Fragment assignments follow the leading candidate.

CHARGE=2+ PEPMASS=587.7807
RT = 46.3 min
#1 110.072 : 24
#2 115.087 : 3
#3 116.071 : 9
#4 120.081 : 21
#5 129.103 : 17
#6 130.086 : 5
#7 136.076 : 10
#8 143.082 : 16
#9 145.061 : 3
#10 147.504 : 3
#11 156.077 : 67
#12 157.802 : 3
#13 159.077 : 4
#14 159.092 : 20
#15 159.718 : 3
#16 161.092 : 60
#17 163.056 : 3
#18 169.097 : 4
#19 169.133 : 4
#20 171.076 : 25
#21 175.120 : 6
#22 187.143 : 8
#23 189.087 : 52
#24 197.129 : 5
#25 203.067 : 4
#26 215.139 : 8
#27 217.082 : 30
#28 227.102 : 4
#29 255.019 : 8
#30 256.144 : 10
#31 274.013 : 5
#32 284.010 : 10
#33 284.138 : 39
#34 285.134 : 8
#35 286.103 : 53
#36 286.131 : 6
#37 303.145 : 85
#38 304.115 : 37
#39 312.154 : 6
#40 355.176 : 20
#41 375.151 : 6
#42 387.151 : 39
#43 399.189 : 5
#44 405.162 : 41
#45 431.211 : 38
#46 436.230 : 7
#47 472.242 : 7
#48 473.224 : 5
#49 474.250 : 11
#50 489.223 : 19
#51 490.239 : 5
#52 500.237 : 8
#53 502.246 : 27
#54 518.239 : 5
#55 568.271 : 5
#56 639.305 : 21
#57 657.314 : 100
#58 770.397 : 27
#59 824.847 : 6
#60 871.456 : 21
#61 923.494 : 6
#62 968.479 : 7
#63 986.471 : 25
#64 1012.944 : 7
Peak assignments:
156.077 → y1 +H
303.145 → y2 +F
489.223 → y3 +W
657.314 → y5 +AP
770.397 → y6 +I
871.456 → y7 +T
436.230 → y7^2
986.471 → y8 +D
189.087 → b2 +TS
304.115 → b3 +D
405.162 → b4 +T
518.239 → b5 +I
285.134 → y2-H2O
171.076 → b2-H2O
286.103 → b3-H2O
387.151 → b4-H2O
500.237 → b5-H2O
161.092 → a2
169.097 → internal AP
187.143 → internal TI-CO
197.129 → internal TI-H2O
203.067 → internal SD
215.139 → internal TI
217.082 → internal DT
256.144 → internal PW-CO
284.138 → internal PW
355.176 → internal APW
502.246 → internal APWF
110.072 → imm(H)
120.081 → imm(F)
159.092 → imm(W)
Candidate sequences:
* TSDTIAPWFH: 0.99
Modified residues: none
Intensity explained: 78%
Bonds covered: 7 of 9
Protein: SH2 domain-containing protein 4A (SH2D4A, Q9H788)
Location: 340-349
Species: Homo sapiens
Order not fixed by the main ion series: T1-S2, A6-P7

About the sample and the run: Species: Homo sapiens. Precursor fragmentation: HCD.